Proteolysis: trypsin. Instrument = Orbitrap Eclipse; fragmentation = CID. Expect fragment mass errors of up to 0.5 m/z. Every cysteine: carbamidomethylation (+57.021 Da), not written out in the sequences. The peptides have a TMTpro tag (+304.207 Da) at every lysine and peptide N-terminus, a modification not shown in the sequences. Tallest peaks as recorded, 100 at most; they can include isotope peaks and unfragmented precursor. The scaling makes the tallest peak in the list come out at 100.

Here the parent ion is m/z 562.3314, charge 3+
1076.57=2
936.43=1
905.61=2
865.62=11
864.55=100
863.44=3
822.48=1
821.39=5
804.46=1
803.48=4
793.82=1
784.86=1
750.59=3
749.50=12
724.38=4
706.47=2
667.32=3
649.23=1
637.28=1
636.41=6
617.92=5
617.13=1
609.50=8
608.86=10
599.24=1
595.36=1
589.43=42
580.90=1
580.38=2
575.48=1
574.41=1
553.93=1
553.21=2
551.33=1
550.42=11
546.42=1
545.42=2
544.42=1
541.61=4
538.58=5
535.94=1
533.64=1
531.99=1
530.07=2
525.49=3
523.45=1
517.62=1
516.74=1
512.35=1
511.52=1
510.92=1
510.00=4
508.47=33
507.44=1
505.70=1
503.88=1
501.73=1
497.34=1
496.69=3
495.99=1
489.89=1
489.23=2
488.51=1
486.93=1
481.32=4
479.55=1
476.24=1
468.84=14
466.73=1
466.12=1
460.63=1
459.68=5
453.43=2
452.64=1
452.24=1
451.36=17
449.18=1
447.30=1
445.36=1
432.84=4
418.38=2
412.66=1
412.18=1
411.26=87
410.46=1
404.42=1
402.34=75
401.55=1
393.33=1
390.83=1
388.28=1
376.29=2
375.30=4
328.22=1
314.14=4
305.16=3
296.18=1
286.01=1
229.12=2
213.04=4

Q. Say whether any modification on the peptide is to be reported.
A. The answer is no.

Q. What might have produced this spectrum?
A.
1. LAFLDPDTGK	high

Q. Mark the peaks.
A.
  451.36 y(1)
  508.47 y(2)
  609.50 y(3)
  305.16 y(3)++
  724.38 y(4)
  821.39 y(5)
  411.26 y(5)++
  468.84 y(6)++
  525.49 y(7)++
  489.23 b(2)
  636.41 b(3)
  749.50 b(4)
  864.55 b(5)
  432.84 b(5)++
  481.32 b(6)++
  589.43 b(8)++
  617.92 b(9)++
  803.48 y(5)-H2O
  402.34 y(5)-H2O++
  608.86 b(9)-H2O++
  452.24 y(1) isotope
  637.28 b(3) isotope
  750.59 b(4) isotope
  804.46 y(5)-H2O isotope
  822.48 y(5) isotope
  865.62 b(5) isotope

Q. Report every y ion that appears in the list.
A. y1, y2, y3, y4, y5, y6 and y7.

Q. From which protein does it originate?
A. PH-interacting protein (Phip, Q8VDD9), residues 1023 to 1032.